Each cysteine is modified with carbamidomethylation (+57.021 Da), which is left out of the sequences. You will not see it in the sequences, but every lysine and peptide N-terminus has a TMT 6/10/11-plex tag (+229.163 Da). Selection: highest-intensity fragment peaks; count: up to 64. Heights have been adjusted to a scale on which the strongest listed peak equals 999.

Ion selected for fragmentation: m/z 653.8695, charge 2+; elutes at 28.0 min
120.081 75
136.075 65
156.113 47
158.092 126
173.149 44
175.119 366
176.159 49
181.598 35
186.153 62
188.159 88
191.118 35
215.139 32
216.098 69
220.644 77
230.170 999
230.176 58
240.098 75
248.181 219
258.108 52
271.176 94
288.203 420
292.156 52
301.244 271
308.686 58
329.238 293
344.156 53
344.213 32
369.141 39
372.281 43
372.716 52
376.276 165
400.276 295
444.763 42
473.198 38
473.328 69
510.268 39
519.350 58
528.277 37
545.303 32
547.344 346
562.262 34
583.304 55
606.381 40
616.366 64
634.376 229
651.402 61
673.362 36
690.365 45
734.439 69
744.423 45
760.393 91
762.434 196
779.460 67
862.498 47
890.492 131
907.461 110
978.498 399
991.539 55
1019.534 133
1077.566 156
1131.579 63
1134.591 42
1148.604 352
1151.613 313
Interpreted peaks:
175.119: y1+
288.203: y2+
545.303: y4+
673.362: y5+
760.393: y6+
907.461: y7+
978.498: y8+
329.238: b1+
400.276: b2+
547.344: b3+
634.376: b4+
762.434: b5+
890.492: b6+
1019.534: b7+
158.092: y1-NH3+
271.176: y2-NH3+
528.277: y4-NH3+
616.366: b4-H2O+
744.423: b5-H2O+
301.244: a1+
372.281: a2+
519.350: a3+
606.381: a4+
734.439: a5+
862.498: a6+
991.539: a7+
216.098: SQ internal
240.098: QE-H2O internal
258.108: QE internal
344.156: SQQ internal
473.198: SQQE internal
120.081: imm. F
230.170: tag ion
Interpretation: VAFSQQELR
Confidence in the match: 99%
Lower-ranked matches: none in contention
Chemical formula: C55[13C]4H96N15[15N]O17 | Source protein: L-methionine (R)-S-oxide reductase (Msrb3, A0ABK0LXA1) | Residues: 121-129 | Protein's organism: Rattus norvegicus | Neutral mass: 1305.724 Da | Order not shown by the fragments: none

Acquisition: The sample originates from Rattus norvegicus. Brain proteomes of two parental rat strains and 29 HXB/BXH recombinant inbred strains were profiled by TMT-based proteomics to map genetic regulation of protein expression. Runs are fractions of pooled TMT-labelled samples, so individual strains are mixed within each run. Recorded for this sample: material: whole brain. The enzyme used for digestion was trypsin. For these measurements the instrument was Orbitrap Fusion and fragmentation was done by HCD.